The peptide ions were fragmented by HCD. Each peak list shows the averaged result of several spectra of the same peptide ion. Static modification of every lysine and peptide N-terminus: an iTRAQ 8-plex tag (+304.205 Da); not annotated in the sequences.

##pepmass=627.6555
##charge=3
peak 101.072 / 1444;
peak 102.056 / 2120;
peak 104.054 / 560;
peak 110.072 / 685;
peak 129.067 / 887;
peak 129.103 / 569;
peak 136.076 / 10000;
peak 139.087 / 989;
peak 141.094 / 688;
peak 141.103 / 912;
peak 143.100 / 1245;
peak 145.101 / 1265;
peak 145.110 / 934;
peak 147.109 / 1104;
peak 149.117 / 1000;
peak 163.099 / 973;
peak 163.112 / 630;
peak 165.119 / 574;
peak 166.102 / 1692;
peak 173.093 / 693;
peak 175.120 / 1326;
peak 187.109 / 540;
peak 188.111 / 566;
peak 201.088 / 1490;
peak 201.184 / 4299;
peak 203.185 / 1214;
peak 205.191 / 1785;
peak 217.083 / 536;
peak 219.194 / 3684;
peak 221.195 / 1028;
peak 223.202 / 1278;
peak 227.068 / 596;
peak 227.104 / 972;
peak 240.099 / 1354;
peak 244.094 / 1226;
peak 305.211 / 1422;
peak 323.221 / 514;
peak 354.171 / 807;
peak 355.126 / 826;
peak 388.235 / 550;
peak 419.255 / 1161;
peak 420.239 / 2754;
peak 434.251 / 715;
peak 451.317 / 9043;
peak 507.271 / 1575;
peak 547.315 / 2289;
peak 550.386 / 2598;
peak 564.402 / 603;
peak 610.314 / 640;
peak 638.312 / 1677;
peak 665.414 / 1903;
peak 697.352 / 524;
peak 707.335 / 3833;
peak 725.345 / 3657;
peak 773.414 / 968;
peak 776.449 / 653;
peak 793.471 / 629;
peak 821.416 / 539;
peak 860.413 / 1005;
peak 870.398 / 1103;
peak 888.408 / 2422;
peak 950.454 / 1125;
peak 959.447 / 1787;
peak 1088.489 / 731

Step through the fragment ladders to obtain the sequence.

The uncharged mass of the precursor at m/z 627.6555 (3+) is 1879.945 Da.

The y-ion series, read from the C-terminus, with a start of 19.018 (water plus a proton):
y1 451.317: +432.299 = K(+304.21)
y2 550.386: +99.069 = V
y3 665.414: +115.028 = D
y4 793.471: +128.057 = Q
From the final y ion to the whole peptide (MH+): 1087.48 = an open gap

The b ions, taken from the N-terminus, build up from a proton (1.007):
b1 420.239: +419.232 = D with the terminal +304.21
b2 507.271: +87.032 = S
b3 638.312: +131.041 = M
b4 725.345: +87.033 = S
b5 888.408: +163.063 = Y
b6 959.447: +71.039 = A
b7 1088.489: +129.042 = E

Match: DSMSYAEQDVK, calculated mass 1879.945 Da.

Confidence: almost certain, 99%
Annotation: [(136.076, "immonium Y"), (451.317, "y1"), (707.335, "b4-H2O"), (725.345, "b4"), (420.239, "b1"), (550.386, "y2"), (888.408, "b5"), (102.056, "immonium E"), (665.414, "y3"), (959.447, "b6"), (638.312, "b3"), (507.271, "b2"), (201.088, "AE internal"), (101.072, "immonium Q"), (305.211, "tag ion"), (244.094, "QD internal"), (870.398, "b5-H2O"), (860.413, "a5"), (1088.489, "b7"), (173.093, "AE-CO internal"), (776.449, "y4-NH3"), (610.314, "a3"), (793.471, "y4"), (104.054, "immonium M"), (388.235, "y4-H2O(2+)"), (697.352, "a4")]